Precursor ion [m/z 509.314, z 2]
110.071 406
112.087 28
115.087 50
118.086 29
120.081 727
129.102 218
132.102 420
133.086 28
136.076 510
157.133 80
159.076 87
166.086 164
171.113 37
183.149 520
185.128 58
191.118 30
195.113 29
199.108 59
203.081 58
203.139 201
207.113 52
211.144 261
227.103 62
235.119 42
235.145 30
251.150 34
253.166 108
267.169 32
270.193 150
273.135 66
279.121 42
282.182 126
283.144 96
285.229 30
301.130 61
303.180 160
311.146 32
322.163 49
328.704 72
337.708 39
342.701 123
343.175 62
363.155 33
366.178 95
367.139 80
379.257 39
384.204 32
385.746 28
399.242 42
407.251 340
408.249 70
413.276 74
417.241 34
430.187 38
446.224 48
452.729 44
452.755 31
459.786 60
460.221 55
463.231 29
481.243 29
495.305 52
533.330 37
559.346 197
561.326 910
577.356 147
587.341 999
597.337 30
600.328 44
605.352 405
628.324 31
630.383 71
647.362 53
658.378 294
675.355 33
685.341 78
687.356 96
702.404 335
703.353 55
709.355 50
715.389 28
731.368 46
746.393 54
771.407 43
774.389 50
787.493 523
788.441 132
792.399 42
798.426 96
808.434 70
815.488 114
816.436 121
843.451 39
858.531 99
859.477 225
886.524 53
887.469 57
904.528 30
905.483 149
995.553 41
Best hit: IRHPTPLAL, high
Calculated mass: 1016.6131 Da
Intensity explained: 40%
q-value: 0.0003
From protein: Basement membrane-specific heparan sulfate proteoglycan core protein (HSPG2, P98160)
Observed mass: 1016.613 Da
Order taken from the database: I1-R2, P4-T5
Identified fragments: y1 132.10, y2 203.14, y4 413.28, b2 270.19, b3 407.25, b5 605.35, b5^2 303.18, b6 702.40, b7 815.49, b7^2 408.25, b8 886.52, y2-H2O 185.13, b2-NH3 253.17, b5-H2O 587.34, b6-H2O^2 342.70, b7-H2O^2 399.24, a3 379.26, a5 577.36, a7 787.49, a8 858.53, int(PLA) 282.18, imm. H 110.07, imm. R-NH3 112.09

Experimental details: Sampled organism(s): Homo sapiens. Experimental condition: material: lung tumor tissue; clinical group: non-small cell lung carcinoma; extract: MHC class I immunoprecipitation (W6/32), eluted peptides. The peptides were measured without protease digestion. Acquisition instrument: orbitrap.